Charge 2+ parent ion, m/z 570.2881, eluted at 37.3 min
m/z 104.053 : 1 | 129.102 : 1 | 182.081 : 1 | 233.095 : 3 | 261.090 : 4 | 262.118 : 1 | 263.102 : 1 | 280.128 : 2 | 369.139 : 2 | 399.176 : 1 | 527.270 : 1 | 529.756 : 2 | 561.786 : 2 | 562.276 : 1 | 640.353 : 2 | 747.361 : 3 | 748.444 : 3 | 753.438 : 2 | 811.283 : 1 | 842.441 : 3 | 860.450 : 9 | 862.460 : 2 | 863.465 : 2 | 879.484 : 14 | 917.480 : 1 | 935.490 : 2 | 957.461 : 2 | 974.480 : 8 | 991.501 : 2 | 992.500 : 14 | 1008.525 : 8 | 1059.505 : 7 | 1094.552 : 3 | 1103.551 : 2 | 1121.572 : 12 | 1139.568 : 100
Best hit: MEMARKINF
Probability: 99%
Lower-ranked matches: nothing close
Formula: C49H82N14O13S2 | Error: -0.9 ppm | Matched intensity: 74% | Backbone bonds with an ion: 6 of 8 | Source protein: Small ribosomal subunit protein bS21m (MRPS21, P82921) | Protein positions: 66-74 | Protein's organism: Homo sapiens | Precursor neutral mass: 1138.562 Da | Stretches of unproven order: A4-K6
Explained peaks: 104.05 = imm M, 233.10 = a2, 261.09 = b2, 263.10 = y2-NH3, 280.13 = y2, 747.36 = b6, 748.44 = y6, 842.44 = b7-H2O, 860.45 = b7, 862.46 = y7-NH3, 863.47 = y7-NH3 M+1, 879.48 = y7, 957.46 = b8-NH3, 974.48 = b8, 991.50 = y8-NH3, 1008.53 = y8, 1139.57 = parent
Probable second peptide in the scan: EEQLLKHGW, 2+, precursor 570.30. Ions: 262.12 = y2, 399.18 = y3, 527.27 = y4, 640.35 = y5, 753.44 = y6, 935.49 = b8

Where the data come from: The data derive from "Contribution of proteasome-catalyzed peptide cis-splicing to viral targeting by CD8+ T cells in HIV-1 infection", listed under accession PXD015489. The analysed material came from Homo sapiens. Sample details: strain: C8166; material: T cell line cells; treatment: HIV-1 IIIB infection; extract: HLA class I-bound peptides (W6/32 immunoprecipitation). Peptides analyzed as is, no protease digest. Tandem mass spectra were obtained on Orbitrap Fusion Lumos.